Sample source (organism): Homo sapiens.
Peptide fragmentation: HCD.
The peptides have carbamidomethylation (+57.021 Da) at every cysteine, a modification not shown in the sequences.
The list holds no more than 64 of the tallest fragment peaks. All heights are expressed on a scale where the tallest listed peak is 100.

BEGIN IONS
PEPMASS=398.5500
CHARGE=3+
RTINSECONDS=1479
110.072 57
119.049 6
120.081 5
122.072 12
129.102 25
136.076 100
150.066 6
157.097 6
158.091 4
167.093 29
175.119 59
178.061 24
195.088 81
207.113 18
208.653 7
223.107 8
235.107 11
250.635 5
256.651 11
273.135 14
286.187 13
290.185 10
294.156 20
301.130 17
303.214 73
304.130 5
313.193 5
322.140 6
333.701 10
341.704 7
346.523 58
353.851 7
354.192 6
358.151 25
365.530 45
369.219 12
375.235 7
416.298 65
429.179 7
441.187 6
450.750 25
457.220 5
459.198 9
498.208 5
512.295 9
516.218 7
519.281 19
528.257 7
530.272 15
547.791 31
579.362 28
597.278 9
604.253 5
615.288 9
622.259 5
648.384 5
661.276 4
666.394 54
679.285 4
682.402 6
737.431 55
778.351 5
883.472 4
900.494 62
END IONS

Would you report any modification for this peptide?
No modification to report.

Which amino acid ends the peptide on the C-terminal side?
R (arginine).

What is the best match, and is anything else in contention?
VGHYASYIKR, very likely, 90%

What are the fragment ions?
175.119  y1
303.214  y2
416.298  y3
208.653  y3(2+)
579.362  y4
290.185  y4(2+)
666.394  y5
333.701  y5(2+)
737.431  y6
369.219  y6(2+)
900.494  y7
450.750  y7(2+)
519.281  y8(2+)
346.523  y8(3+)
547.791  y9(2+)
365.530  y9(3+)
157.097  b2
294.156  b3
457.220  b4
528.257  b5
615.288  b6
778.351  b7
158.091  y1-17
286.187  y2-17
648.384  y5-18
883.472  y7-17
597.278  b6-18
129.102  a2
167.093  GH-28 internal
195.088  GH internal
207.113  YA-28 internal
235.107  YA internal
273.135  HY-28 internal
301.130  HY internal
304.130  YAS-18 internal
322.140  YAS internal
358.151  GHY internal
459.198  HYAS internal
110.072  imm. H
136.076  imm. Y